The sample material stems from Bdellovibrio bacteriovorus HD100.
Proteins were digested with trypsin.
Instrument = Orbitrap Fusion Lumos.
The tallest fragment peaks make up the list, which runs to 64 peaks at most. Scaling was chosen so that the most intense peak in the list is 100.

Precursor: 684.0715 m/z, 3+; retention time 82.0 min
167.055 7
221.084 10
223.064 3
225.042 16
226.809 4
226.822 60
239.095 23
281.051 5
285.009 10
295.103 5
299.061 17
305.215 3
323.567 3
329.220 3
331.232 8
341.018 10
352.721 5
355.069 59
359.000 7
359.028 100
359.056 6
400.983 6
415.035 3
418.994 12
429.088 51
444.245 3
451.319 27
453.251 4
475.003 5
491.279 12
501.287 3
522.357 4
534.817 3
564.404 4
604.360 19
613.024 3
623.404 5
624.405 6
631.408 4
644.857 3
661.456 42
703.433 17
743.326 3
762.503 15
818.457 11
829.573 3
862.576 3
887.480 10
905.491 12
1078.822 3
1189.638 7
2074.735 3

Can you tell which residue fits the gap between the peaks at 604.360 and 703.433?
With a residue mass of 99.068, valine (V) matches the gap of 99.073.

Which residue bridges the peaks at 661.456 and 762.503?
With a residue mass of 101.048, threonine (T) matches the gap of 101.047.

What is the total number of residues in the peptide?
Number of residues: 14.

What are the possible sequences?
* [TMTpro]-ADLVDSLGNVTPIK[TMTpro] 0.99

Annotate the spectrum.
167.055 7 ?
221.084 10 ?
223.064 3 ?
225.042 16 ?
226.809 4 ?
226.822 60 ?
239.095 23 ?
281.051 5 ?
285.009 10 ?
295.103 5 ?
299.061 17 ?
305.215 3 whole tag
323.567 3 ?
329.220 3 ?
331.232 8 y3 2+
341.018 10 ?
352.721 5 ?
355.069 59 ?
359.000 7 ?
359.028 100 ?
359.056 6 ?
400.983 6 ?
415.035 3 ?
418.994 12 ?
429.088 51 ?
444.245 3 ?
451.319 27 y1
453.251 4 ?
475.003 5 ?
491.279 12 b2
501.287 3 ?
522.357 4 ?
534.817 3 ?
564.404 4 y2
604.360 19 b3
613.024 3 ?
623.404 5 ?
624.405 6 ?
631.408 4 ?
644.857 3 ?
661.456 42 y3
703.433 17 b4
743.326 3 ?
762.503 15 y4
818.457 11 b5
829.573 3 ?
862.576 3 ?
887.480 10 b6-H2O
905.491 12 b6
1078.822 3 ?
1189.638 7 b9
2074.735 3 ?

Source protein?
Uncharacterized protein (Bd2212, Q6ML11), residues 197 to 210.